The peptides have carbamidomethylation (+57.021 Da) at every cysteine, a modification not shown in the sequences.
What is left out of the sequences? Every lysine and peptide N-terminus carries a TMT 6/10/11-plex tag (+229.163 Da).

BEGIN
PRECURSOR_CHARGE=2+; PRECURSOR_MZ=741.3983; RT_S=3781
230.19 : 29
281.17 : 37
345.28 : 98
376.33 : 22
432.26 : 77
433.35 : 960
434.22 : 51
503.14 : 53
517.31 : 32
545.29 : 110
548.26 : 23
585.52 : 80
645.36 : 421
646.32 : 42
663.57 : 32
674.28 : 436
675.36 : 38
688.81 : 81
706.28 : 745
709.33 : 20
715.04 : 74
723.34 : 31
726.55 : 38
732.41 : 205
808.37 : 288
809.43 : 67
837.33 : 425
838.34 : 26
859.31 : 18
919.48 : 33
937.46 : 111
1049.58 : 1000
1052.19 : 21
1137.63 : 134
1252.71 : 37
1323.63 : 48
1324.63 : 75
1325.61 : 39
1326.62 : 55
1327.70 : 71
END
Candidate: DSLEYPDGK
Chance of being right: 99%
Precursor error: +0.4 ppm | Backbone bonds with an ion: 8 of 8 | Protein: Synapse differentiation-inducing gene protein 1 (Syndig1, A2ANU3) | Species: Mus musculus | Measured neutral mass: 1480.782 Da | Order taken from the database: none
Explained peaks: b(7)+ (1049.58); y(2)+ (433.35); b(4)+ (674.28); b(5)+ (837.33); y(4)+ (645.36); y(5)+ (808.37); parent-H2O++ (732.41); y(8)+ (1137.63); y(6)+ (937.46); b(3)+ (545.29); b(1)+ (345.28); b(2)+ (432.26); y(2)+ 13C (434.22); b(4)+ 13C (675.36); y(6)-H2O+ (919.48); a(3)+ (517.31); b(5)+ 13C (838.34); y(3)+ (548.26); y(1)+ (376.33)

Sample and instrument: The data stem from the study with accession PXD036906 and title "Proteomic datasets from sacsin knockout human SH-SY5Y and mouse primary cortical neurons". Taxon: Mus musculus. The digesting enzyme was trypsin. Spectra were acquired by CID fragmentation. The fragment scans are low resolution (about ±0.5 m/z).